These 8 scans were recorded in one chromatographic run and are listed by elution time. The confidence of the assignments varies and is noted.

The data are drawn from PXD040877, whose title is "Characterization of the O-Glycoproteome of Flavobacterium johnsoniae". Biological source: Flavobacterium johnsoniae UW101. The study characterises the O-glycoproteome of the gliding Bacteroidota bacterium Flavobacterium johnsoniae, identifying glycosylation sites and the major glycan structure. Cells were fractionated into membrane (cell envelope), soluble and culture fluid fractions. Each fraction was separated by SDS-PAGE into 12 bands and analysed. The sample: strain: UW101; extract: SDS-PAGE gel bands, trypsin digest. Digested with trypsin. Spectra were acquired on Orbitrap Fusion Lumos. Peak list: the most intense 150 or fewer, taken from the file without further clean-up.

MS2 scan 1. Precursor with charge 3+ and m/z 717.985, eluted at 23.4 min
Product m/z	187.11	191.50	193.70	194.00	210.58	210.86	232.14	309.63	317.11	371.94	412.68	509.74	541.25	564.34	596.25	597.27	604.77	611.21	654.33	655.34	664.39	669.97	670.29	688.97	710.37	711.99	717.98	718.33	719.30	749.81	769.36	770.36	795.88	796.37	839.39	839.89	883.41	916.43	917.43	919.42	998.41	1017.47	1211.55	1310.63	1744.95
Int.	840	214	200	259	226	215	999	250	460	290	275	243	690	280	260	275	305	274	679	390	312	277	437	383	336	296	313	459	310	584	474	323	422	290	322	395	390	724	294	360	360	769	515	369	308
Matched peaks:
232.14  y2
317.11  b4
541.25  y5
597.27  y11-H2O(2+)
654.33  y6
655.34  y6+i
669.97  y19(3+)
688.97  y20(3+)
711.99  parent-H2O(3+)
717.98  parent(3+)
749.81  b15(2+)
769.36  y7
770.36  y7+i
795.88  y14(2+)
796.37  y14(2+)+i
839.39  y15(2+)
839.89  y15(2+)+i
916.43  y8
917.43  y8+i
998.41  b11
1017.47  y9
1211.55  y11
1310.63  y12
Rank 1: SGGDASSHE[+14.0157]VGHTFDLGHDGR (confidence 0.85)
Explained intensity: 60% | Protein's organism: Flavobacterium johnsoniae | Neutral mass: 2150.933 Da

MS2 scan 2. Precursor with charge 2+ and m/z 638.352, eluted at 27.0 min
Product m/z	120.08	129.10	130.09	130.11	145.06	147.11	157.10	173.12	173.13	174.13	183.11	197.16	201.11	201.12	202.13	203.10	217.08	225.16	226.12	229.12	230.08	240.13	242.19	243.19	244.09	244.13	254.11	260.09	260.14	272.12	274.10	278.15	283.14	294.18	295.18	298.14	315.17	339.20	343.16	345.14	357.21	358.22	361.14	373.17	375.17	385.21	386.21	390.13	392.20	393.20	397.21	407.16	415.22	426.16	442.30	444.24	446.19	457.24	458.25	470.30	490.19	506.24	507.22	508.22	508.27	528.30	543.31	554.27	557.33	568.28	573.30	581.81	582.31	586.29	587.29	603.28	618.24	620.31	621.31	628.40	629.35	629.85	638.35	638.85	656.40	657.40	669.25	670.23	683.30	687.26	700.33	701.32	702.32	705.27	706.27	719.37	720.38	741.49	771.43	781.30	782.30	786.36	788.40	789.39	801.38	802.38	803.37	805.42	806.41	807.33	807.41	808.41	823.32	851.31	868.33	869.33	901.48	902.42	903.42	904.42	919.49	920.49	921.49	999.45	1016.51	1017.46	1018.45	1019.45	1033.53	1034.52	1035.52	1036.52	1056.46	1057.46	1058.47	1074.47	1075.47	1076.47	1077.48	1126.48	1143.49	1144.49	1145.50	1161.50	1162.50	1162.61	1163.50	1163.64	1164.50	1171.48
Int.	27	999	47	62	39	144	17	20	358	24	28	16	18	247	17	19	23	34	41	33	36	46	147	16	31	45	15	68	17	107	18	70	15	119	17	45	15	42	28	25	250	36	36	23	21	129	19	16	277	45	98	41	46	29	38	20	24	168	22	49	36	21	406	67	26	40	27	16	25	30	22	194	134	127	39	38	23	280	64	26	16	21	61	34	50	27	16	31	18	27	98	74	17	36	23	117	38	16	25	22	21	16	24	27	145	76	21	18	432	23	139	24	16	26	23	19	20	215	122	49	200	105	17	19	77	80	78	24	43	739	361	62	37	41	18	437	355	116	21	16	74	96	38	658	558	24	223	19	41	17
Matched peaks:
129.10  y1-H2O
130.09  y1-NH3
130.11  y1-H2O+i
147.11  y1
225.16  b2-NH3
242.19  b2
243.19  b2+i
260.14  y2-H2O
278.15  y2
339.20  b3-H2O
343.16  IN[+0.9840]N internal
357.21  b3
358.22  b3+i
375.17  y3-NH3
392.20  y3
393.20  y3+i
415.22  DISV internal
442.30  a4
444.24  KDIS internal
470.30  b4
490.19  y4-NH3
507.22  y4
508.22  y4+i
557.33  b5
573.30  y10-NH3(2+)
581.81  y10(2+)
582.31  y10(2+)+i
603.28  y5-NH3
620.31  y5
621.31  y5+i
628.40  a6
629.35  parent-H2O(2+)
638.35  parent(2+)
638.85  parent(2+)+i
656.40  b6
657.40  b6+i
719.37  y6
720.38  y6+i
788.40  y7-H2O
806.41  y7
807.41  y7+i
808.41  y7+2i
901.48  y8-H2O
919.49  y8
920.49  y8+i
1016.51  y9-H2O
1034.52  y9
1035.52  y9+i
1036.52  y9+2i
1162.61  y10
Rank 1: IKDISVIN[+0.9840]NMK (confidence 0.98)
Explained intensity: 48% | Protein's organism: Flavobacterium johnsoniae | Neutral mass: 1274.689 Da

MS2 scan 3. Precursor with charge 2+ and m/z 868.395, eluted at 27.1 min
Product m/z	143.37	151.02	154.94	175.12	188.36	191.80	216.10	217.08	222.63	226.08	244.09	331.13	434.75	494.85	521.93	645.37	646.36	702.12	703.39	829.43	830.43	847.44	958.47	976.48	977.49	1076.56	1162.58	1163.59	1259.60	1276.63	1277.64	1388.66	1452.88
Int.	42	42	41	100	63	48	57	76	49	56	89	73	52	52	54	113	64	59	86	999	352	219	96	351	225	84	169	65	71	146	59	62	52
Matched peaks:
175.12  y1
216.10  EN-CO internal
217.08  b2
226.08  EN-H2O internal
244.09  EN internal
331.13  b3
645.37  y6
646.36  y6+i
829.43  y7-H2O
830.43  y7-H2O+i
847.44  y7
958.47  y8-H2O
976.48  y8
977.49  y8+i
1162.58  y10
1163.59  y10+i
1259.60  y11-NH3
1276.63  y11
1277.64  y11+i
Rank 1: SENENSVEW[+15.9949]SNGIVR (confidence 0.90)
Explained intensity: 81% | Protein's organism: Flavobacterium johnsoniae | Neutral mass: 1734.775 Da

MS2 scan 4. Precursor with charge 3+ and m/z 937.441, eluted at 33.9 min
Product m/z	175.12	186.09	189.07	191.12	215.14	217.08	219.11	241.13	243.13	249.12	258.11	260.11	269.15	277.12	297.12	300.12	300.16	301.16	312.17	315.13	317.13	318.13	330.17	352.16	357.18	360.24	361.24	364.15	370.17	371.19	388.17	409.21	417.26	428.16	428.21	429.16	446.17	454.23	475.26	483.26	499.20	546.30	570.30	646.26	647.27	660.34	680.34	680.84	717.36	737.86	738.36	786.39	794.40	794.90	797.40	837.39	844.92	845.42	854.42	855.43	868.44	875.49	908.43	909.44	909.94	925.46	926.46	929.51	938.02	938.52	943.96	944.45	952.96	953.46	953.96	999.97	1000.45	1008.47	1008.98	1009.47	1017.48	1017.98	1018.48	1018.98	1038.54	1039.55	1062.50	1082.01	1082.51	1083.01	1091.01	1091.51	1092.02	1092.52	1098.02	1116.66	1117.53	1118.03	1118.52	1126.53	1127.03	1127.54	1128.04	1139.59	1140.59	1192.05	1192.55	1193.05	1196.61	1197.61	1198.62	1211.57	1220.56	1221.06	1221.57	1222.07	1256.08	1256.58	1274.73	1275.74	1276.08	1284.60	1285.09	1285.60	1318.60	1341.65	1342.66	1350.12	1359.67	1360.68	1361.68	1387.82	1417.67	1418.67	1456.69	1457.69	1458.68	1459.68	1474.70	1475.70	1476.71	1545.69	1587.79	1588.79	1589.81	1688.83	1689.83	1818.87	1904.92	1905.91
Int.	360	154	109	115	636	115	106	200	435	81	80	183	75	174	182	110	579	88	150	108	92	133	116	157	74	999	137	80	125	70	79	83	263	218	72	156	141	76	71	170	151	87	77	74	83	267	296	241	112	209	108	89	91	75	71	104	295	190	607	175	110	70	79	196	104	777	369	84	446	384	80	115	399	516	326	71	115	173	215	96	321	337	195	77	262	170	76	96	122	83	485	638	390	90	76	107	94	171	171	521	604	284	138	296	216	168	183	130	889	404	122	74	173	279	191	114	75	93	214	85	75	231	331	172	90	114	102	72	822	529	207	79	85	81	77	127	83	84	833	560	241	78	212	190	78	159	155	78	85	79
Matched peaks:
175.12  y1
186.09  NA internal
189.07  GM internal
191.12  AF-CO internal
215.14  a2
217.08  ES internal
219.11  AF internal
243.13  b2
249.12  FE-CO internal
258.11  EGA internal
260.11  AGM internal
277.12  FE internal
300.12  SET-H2O internal
300.16  b3
301.16  b3+i
315.13  EGAG internal
317.13  GAGM internal
318.13  SET internal
330.17  TID internal
360.24  y3
361.24  y3+i
364.15  FES internal
371.19  b4
428.21  b5
454.23  y8-H2O(2+)
475.26  y4
546.30  y5
570.30  y10(2+)
660.34  y6
680.34  y12(2+)
680.84  y12(2+)+i
737.86  y13(2+)
738.36  y13(2+)+i
794.40  y14(2+)
794.90  y14(2+)+i
837.39  y7-NH3
844.92  y15(2+)
845.42  y15(2+)+i
854.42  y7
855.43  y7+i
908.43  y8-NH3
909.44  y16(2+)
909.94  y16(2+)+i
925.46  y8
926.46  y8+i
943.96  y17-H2O(2+)
944.45  y17-NH3(2+)
952.96  y17(2+)
953.46  y17(2+)+i
953.96  y17(2+)+2i
1008.47  y18-H2O(2+)
1008.98  y18-H2O(2+)+i
1009.47  y18-H2O(2+)+2i
1017.48  y18(2+)
1017.98  y18(2+)+i
1018.48  y18(2+)+2i
1018.98  y18(2+)+3i
1038.54  y9
1039.55  y9+i
1082.01  y19-H2O(2+)
1082.51  y19-H2O(2+)+i
1083.01  y19-H2O(2+)+2i
1091.01  y19(2+)
1091.51  y19(2+)+i
1092.02  y19(2+)+2i
1092.52  y19(2+)+3i
1117.53  y20-H2O(2+)
1118.03  y20-NH3(2+)
1118.52  y20-NH3(2+)+i
1126.53  y20(2+)
1127.03  y20(2+)+i
1127.54  y20(2+)+2i
1128.04  y20(2+)+3i
1139.59  y10
1140.59  y10+i
1192.05  y21(2+)
1192.55  y21(2+)+i
1193.05  y21(2+)+2i
1196.61  y11
1197.61  y11+i
1198.62  y11+2i
1211.57  y22-H2O(2+)
1220.56  y22(2+)
1221.06  y22(2+)+i
1221.57  y22(2+)+2i
1222.07  y22(2+)+3i
1256.08  y23(2+)
1256.58  y23(2+)+i
1284.60  y24(2+)
1285.09  y24(2+)+i
1285.60  y24(2+)+2i
1318.60  b25(2+)
1359.67  y12
1360.68  y12+i
1361.68  y12+2i
1456.69  y13-H2O
1457.69  y13-NH3
1458.68  y13-NH3+i
1459.68  y13-NH3+2i
1474.70  y13
1475.70  y13+i
1476.71  y13+2i
1587.79  y14
1588.79  y14+i
1688.83  y15
1689.83  y15+i
1904.92  y17
1905.91  y17+i
Rank 1: IEGAGMAFESETIDYGTIAH[+57.0215]NADGKR (confidence 0.75)
Neutral mass: 2809.301 Da

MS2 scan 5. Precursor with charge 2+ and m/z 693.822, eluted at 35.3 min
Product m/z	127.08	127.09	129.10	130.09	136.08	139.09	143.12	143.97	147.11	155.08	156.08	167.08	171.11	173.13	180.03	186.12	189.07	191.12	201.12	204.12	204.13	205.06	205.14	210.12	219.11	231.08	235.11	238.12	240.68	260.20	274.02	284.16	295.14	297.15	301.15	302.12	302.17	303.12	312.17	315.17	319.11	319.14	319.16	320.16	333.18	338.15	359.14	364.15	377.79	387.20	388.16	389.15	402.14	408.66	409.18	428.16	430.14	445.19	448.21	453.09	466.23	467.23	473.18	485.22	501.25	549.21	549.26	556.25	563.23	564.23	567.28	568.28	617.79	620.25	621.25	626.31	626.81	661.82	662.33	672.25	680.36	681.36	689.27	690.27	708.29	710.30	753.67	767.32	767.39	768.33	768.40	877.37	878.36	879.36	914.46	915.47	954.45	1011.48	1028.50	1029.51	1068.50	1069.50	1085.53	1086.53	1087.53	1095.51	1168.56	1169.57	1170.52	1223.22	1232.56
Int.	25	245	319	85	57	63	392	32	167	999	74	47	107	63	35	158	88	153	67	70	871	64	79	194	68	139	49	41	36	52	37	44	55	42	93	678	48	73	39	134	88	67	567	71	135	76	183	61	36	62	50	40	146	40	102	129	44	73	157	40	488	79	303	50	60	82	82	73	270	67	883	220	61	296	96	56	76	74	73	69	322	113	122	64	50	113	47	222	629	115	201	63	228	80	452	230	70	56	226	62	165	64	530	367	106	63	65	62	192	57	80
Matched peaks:
127.09  a2
129.10  y1-H2O
130.09  y1-NH3
147.11  y1
155.08  b2
156.08  b2+i
173.13  SI-CO internal
186.12  y2-H2O
201.12  SI internal
204.13  y2
205.06  GM[+15.9949] internal
205.14  y2+i
235.11  FS internal
238.12  b3-CH4SO
284.16  SIT-H2O internal
295.14  b4-CH4SO
301.15  y3-H2O
302.12  b3
302.17  SIT internal
303.12  b3+i
319.11  M[+15.9949]GN internal
319.14  GNF internal
319.16  y3
320.16  y3+i
359.14  b4
364.15  TFD internal
409.18  b5-CH4SO
445.19  a5
466.23  y4
467.23  y4+i
473.18  b5
549.26  y5-H2O
556.25  b6-CH4SO
567.28  y5
568.28  y5+i
620.25  b6
621.25  b6+i
661.82  parent-CH4SO(2+)
662.33  parent-CH4SO(2+)+i
680.36  y6
681.36  y6+i
689.27  b7-H2O
767.39  y7
768.40  y7+i
914.46  y8
915.47  y8+i
1011.48  y9-NH3
1028.50  y9
1029.51  y9+i
1085.53  y10
1086.53  y10+i
1087.53  y10+2i
1168.56  y11-CH4SO
1169.57  y11-CH4SO+i
1232.56  y11
Rank 1: [+26.0157]-AGM[+15.9949]GNFSITFDGK (confidence 0.90)
Explained intensity: 70% | Protein's organism: Flavobacterium johnsoniae | Neutral mass: 1385.629 Da

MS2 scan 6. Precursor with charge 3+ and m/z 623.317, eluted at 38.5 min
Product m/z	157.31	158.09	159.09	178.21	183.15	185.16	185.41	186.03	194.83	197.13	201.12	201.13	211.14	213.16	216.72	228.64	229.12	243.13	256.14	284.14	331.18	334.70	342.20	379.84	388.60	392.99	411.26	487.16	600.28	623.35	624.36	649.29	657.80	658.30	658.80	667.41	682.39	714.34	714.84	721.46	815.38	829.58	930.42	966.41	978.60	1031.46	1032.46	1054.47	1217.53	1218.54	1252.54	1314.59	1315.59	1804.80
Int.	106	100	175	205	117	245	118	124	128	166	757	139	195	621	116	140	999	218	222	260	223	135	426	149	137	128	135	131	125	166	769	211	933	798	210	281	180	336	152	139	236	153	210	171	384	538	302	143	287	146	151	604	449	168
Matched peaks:
159.09  imm. W
183.15  LP-CO internal
185.16  LV-CO internal
201.12  a2
211.14  LP internal
213.16  LV internal
229.12  b2
243.13  EL internal
256.14  PW-CO internal
284.14  PW internal
331.18  y2-H2O
342.20  b3
600.28  y4
649.29  y10-NH3(2+)
657.80  y10(2+)
658.30  y10(2+)+i
658.80  y10(2+)+2i
714.34  y11(2+)
714.84  y11(2+)+i
815.38  y6
930.42  y7
1031.46  y8
1032.46  y8+i
1217.53  y9
1218.54  y9+i
1314.59  y10
1315.59  y10+i
Rank 1: VELVLPWTDNTHNW[+15.9949]K (confidence 0.65)
Neutral mass: 1866.929 Da

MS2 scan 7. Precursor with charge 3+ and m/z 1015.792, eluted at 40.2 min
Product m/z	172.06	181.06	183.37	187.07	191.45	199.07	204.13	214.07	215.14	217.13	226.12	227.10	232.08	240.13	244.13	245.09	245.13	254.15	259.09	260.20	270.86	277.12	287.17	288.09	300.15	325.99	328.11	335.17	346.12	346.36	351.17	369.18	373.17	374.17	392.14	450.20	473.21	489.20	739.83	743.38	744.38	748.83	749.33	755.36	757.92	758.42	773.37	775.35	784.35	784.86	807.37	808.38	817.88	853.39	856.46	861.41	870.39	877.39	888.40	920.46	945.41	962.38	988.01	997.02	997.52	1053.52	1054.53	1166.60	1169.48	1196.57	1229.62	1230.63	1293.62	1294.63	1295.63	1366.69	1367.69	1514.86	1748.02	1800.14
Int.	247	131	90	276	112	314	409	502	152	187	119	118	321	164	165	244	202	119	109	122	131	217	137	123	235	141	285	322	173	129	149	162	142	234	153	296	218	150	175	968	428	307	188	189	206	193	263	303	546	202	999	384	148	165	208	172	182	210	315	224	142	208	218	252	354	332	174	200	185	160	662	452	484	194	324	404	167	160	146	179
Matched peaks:
199.07  b2-H2O
204.13  y2
328.11  b3-H2O
335.17  y3
346.12  b3
373.17  EDK internal
374.17  PFE internal
392.14  FED internal
450.20  y4
473.21  PM[+15.9949]ID internal
489.20  DPFE internal
743.38  y7-CH4SO
744.38  y7-CH4SO+i
807.37  y7
808.38  y7+i
856.46  y8-CH4SO
920.46  y8
962.38  b8-H2O
1196.57  y10
1229.62  y11-CH4SO
1230.63  y11-CH4SO+i
1293.62  y11
1294.63  y11+i
Rank 1: ESEFEDKN[+0.9840]GTLEEKDPFELPM[+15.9949]IDMGK (confidence 0.90)
Explained intensity: 41% | Protein's organism: Flavobacterium johnsoniae | Neutral mass: 3044.354 Da

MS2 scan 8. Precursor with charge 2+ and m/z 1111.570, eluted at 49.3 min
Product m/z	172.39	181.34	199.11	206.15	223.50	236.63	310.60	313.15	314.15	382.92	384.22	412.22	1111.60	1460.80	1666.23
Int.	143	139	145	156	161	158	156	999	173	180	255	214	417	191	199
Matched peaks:
199.11  b2
313.15  b3
314.15  b3+i
384.22  a4
412.22  b4
Rank 1: [+26.0157]-TANVLGESFDFINKIDEVGK (confidence 0.40)
Neutral mass: 2221.125 Da